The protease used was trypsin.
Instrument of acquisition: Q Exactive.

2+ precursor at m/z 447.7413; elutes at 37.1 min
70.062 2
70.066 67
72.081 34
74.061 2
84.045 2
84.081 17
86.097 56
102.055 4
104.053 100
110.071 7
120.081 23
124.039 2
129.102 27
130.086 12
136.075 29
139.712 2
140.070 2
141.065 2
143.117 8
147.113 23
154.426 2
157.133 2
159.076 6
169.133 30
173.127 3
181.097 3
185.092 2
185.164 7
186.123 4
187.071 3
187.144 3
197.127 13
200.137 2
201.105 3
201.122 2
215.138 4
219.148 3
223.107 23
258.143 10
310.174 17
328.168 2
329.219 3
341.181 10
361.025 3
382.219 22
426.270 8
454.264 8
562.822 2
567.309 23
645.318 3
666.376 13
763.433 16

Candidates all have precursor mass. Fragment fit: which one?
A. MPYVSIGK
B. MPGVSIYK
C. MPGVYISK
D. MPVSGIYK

MPVSGIYK, candidate D. Matching b and y ions: 4 for A, 5 for B, 4 for C and 7 for D.

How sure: high, 98%
Peak labels: {"y1": 147.113, "y2": 310.174, "y5": 567.309, "y6": 666.376, "y7": 763.433, "y7^2": 382.219, "b3": 328.168, "y1-18": 129.102, "y1-17": 130.086, "a2": 201.105, "int PV-28": 169.133, "int PV": 197.127, "int SGI": 258.143, "int PVSG": 341.181, "int PVSGI": 454.264, "imm(P)": 70.066, "imm(V)": 72.081, "imm(K-17)": 84.081, "imm(L/I)": 86.097, "imm(M)": 104.053, "imm(Y)": 136.075}